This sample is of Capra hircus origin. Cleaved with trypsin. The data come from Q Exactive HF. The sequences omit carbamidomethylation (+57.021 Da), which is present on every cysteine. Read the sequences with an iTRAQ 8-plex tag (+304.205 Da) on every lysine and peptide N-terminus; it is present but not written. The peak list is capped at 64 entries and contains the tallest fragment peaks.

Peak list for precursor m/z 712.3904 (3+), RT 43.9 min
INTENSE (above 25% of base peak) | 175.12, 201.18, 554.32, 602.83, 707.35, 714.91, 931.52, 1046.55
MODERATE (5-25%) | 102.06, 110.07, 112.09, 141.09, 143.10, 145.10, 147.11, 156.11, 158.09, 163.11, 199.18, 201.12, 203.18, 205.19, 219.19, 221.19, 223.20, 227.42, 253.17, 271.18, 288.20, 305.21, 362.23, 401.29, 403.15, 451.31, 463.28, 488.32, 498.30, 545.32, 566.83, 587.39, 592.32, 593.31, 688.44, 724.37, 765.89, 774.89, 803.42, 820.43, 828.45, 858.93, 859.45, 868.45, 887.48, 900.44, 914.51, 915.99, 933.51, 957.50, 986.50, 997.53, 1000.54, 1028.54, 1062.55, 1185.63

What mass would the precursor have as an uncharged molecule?
The m/z less the proton mass (1.00728), all multiplied by 3, is 2134.149 Da.

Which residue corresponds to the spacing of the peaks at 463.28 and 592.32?
The gap amounts to 129.04; the matching residue is glutamate (E) at residue mass 129.04.

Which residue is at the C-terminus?
Arginine, written R.

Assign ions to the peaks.
175.12 y(1) +R | 288.20 y(2) +L | 401.29 y(3) +L | 488.32 y(4) +S | 587.39 y(5) +V | 688.44 y(6) +T | 931.52 y(9) +GGE | 1046.55 y(10) +N[+0.9840] | 714.91 y(13)++ +ILR | 887.48 y(16)++ +TED | 362.23 b(1) +G | 463.28 b(2) +T | 592.32 b(3) +E | 707.35 b(4) +D | 820.43 b(5) +I | 933.51 b(6) +L | 545.32 b(7)++ +R | 602.83 b(8)++ +N[+0.9840] | 724.37 b(11)++ +GGE | 774.89 b(12)++ +T | 158.09 y(1)-NH3 | 271.18 y(2)-NH3 | 914.51 y(9)-NH3 | 1028.54 y(10)-H2O | 1185.63 y(11)-NH3 | 593.31 y(11)-NH3++ | 765.89 b(12)-H2O++ | 858.93 b(14)-H2O++ | 915.99 b(15)-NH3++ | 201.12 TV internal | 498.30 DILR internal | 102.06 immonium E | 112.09 immonium R-NH3 | 305.21 tag ion

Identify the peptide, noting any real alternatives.
GTEDILRN[+0.9840]GGETVSLLR - 0.99

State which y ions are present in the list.
y1, y2, y3, y4, y5, y6, y9, y10, y13 and y16.